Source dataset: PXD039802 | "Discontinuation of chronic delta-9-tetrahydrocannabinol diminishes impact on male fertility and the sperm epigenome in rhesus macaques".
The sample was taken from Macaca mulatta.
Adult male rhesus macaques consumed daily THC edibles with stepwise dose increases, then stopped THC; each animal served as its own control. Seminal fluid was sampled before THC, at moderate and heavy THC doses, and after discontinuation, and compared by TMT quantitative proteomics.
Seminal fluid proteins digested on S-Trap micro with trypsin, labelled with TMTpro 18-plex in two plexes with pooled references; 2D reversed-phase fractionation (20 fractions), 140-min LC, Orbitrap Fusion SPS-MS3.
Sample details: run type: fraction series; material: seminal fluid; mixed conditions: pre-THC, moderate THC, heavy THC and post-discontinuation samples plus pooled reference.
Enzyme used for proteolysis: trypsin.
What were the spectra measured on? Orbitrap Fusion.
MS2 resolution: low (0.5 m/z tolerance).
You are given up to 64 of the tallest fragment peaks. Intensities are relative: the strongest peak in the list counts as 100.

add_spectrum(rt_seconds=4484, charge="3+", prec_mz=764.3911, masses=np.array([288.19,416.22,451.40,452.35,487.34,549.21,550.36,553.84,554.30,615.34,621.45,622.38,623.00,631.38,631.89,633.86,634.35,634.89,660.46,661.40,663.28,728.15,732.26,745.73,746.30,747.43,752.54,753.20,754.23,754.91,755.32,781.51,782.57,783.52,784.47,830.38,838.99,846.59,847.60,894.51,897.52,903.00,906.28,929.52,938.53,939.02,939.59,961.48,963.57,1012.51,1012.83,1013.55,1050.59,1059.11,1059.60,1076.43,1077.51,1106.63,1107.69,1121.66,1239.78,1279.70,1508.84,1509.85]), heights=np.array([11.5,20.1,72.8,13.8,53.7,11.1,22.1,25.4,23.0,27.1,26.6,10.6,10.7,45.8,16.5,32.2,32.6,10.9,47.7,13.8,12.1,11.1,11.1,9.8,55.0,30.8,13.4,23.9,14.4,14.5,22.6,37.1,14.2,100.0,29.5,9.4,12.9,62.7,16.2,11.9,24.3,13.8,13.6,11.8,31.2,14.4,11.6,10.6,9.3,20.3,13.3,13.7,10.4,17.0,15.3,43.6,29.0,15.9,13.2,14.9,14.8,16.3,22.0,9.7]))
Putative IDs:
- [TMTpro]-EILSVDC[Carbamidomethyl]SAN[Deamidated]NPAQAQLR: medium, 80%
- [TMTpro]-EILSVDC[Carbamidomethyl]SANN[Deamidated]PAQAQLR: very low, 15%
Protein's organism: Macaca mulatta
Precursor neutral mass: 2290.151 Da
Annotated peaks, taking the likeliest candidate: 288.19 -> y2; 416.22 -> y3; 487.34 -> y4; 615.34 -> y5; 631.38 -> b9-H2O^2; 660.46 -> b3; 661.40 -> b3+i; 754.91 -> b11^2; 783.52 -> y7; 784.47 -> y7+i; 838.99 -> b13^2; 846.59 -> b5; 847.60 -> b5+i; 897.52 -> y8; 903.00 -> b14^2; 929.52 -> y17^2 or b15-H2O^2; 938.53 -> b15^2; 961.48 -> b6; 1012.51 -> y9; 1059.11 -> b17^2; 1121.66 -> b7; 1279.70 -> b9; 1508.84 -> b11; 1509.85 -> b11+i